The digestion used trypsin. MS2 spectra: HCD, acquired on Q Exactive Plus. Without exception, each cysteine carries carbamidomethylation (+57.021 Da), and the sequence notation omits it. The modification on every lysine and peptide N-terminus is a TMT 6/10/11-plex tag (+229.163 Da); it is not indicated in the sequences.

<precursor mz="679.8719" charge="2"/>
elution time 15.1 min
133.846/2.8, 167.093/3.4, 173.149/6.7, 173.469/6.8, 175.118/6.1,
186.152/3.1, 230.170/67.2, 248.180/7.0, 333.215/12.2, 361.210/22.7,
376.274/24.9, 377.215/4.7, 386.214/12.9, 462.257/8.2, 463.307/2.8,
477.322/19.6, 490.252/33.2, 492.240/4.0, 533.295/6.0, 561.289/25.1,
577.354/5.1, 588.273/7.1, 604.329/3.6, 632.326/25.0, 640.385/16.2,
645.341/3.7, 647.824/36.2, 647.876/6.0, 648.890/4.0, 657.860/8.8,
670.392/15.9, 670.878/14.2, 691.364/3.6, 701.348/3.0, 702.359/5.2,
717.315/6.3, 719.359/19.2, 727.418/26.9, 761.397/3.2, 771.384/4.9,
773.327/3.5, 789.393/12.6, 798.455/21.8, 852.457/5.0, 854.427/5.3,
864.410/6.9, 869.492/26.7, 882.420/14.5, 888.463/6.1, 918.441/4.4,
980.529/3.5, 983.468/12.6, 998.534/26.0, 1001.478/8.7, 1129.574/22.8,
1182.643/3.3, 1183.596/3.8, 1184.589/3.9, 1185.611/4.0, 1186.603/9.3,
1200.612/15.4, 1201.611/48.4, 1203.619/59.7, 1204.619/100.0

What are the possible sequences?
1) MEAASYTK (99%)

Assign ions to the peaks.
m/z 230.170: whole tag
m/z 333.215: a1
m/z 361.210: b1
m/z 376.274: y1
m/z 462.257: a2
m/z 477.322: y2
m/z 490.252: b2
m/z 533.295: a3
m/z 561.289: b3
m/z 604.329: a4
m/z 632.326: b4
m/z 640.385: y3
m/z 691.364: a5
m/z 701.348: b5-H2O
m/z 719.359: b5
m/z 727.418: y4
m/z 798.455: y5
m/z 852.457: y6-NH3
m/z 854.427: a6
m/z 864.410: b6-H2O
m/z 869.492: y6
m/z 882.420: b6
m/z 980.529: y7-H2O
m/z 983.468: b7
m/z 998.534: y7

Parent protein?
Enolase-phosphatase E1 (UTR4, G0S509, Chaetomium thermophilum), residues 165 to 172.

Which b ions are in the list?
b1, b2, b3, b4, b5, b6 and b7.

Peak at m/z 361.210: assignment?
m/z 361.210 is b1: the first residue (M), charge 1+.

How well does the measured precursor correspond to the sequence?
A theoretical m/z of 679.8731 puts the error at -1.8 ppm.